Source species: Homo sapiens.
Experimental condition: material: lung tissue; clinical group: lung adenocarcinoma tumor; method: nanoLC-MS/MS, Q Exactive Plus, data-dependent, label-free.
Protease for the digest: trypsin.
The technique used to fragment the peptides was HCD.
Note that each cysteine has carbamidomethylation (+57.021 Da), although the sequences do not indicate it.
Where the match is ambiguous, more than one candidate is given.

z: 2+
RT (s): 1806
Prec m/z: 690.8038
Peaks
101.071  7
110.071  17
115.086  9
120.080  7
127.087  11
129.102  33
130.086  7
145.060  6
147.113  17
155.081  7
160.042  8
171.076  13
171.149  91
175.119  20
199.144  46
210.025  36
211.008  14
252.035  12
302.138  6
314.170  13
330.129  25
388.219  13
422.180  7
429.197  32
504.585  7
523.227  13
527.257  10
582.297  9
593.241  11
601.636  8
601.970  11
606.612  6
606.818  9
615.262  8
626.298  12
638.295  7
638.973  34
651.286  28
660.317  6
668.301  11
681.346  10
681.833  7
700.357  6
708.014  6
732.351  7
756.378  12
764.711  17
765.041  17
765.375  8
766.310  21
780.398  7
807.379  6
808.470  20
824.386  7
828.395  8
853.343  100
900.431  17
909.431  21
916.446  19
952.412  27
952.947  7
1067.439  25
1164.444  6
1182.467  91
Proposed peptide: VVDDVSN(+0.98)QTSCR
Probability: 0.98
Not ruled out: none in contention
Theoretical neutral mass: 1379.5987 Da
Precursor mass error: -4.1 ppm
From protein: Cytokine receptor-like factor 1 (CRLF1, O75462)
Organism: Homo sapiens
Residues whose order the peaks leave open: S10-C11
Assignments:
ion	m/z
Q immonium	101.071
a2	171.149
y1	175.119
b2	199.144
b3	314.170
int. VDD	330.129
y3	422.180
b4	429.197
y4	523.227
y5	651.286
y6	766.310
y7	853.343
y8	952.412
y9	1067.439
y10	1182.467